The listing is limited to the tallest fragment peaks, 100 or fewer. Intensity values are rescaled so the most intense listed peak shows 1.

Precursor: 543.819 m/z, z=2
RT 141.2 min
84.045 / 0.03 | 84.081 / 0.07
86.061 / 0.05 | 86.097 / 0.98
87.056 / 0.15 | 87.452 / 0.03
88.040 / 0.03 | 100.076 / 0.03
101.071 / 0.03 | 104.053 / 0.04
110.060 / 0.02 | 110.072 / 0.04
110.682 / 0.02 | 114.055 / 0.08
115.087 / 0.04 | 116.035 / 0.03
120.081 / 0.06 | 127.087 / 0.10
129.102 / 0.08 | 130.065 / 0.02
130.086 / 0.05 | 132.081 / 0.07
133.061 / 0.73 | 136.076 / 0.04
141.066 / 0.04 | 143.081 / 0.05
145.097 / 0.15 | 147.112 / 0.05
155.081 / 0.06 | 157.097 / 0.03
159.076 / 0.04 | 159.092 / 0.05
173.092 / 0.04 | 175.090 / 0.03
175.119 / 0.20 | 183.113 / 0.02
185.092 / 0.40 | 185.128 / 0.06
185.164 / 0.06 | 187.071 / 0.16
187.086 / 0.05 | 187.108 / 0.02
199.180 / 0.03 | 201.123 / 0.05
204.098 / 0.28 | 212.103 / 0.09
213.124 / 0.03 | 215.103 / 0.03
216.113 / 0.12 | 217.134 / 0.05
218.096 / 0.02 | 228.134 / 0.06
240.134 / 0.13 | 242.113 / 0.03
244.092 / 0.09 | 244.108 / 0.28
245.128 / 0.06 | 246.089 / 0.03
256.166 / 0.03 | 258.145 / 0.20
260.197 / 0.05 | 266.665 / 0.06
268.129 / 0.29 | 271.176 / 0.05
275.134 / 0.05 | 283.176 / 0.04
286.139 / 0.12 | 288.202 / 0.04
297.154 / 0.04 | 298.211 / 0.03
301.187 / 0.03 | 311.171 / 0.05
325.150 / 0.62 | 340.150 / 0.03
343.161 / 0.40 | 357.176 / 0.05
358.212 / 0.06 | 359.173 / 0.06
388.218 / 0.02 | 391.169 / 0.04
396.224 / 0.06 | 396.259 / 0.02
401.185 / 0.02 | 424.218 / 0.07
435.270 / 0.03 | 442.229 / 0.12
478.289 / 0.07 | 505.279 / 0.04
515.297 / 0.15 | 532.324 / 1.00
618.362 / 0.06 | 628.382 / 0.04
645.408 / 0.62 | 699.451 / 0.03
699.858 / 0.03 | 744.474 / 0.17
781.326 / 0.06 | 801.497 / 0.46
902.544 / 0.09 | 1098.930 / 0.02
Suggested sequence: (+42.01)-AATGVLPFIR
Match confidence: 0.99
Modifications: acetylation on the N-terminus; Monoisotopic mass: 1085.6233 Da; Matched intensity: 61%; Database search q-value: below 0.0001; Taxon: Dicentrarchus labrax; Order not shown by the fragments: none
Assigned peaks: 532.324 [y4]; 86.097 [immonium L/I]; 645.408 [y5]; 325.150 [b4-H2O]; 801.497 [y7]; 343.161 [b4]; 185.092 [b2]; 268.129 [b3-H2O]; 175.119 [y1]; 258.145 [a3]; 744.474 [y6]; 145.097 [int AT-CO]; 515.297 [y4-NH3]; 286.139 [b3]; 442.229 [b5]; 902.544 [y8]; 114.055 [b1]; 478.289 [y9-H2O++]; 424.218 [b5-H2O]; 245.128 [int PF]; 155.081 [int AT-H2O]; 120.081 [immonium F]; 358.212 [int LPF]; 271.176 [y2-NH3]; 86.061 [a1]; 217.134 [int PF-CO]; 288.202 [y2]; 141.066 [int TG-H2O]; 159.076 [int TG]; 173.092 [int AT]; 628.382 [y5-NH3]; 157.097 [a2]; 435.270 [y3]

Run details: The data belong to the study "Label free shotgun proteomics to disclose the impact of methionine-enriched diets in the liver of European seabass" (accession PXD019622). Derived from Dicentrarchus labrax. The sample: material: liver; time: 85 days of feeding. Cleavage enzyme: trypsin. The instrument used was Q Exactive.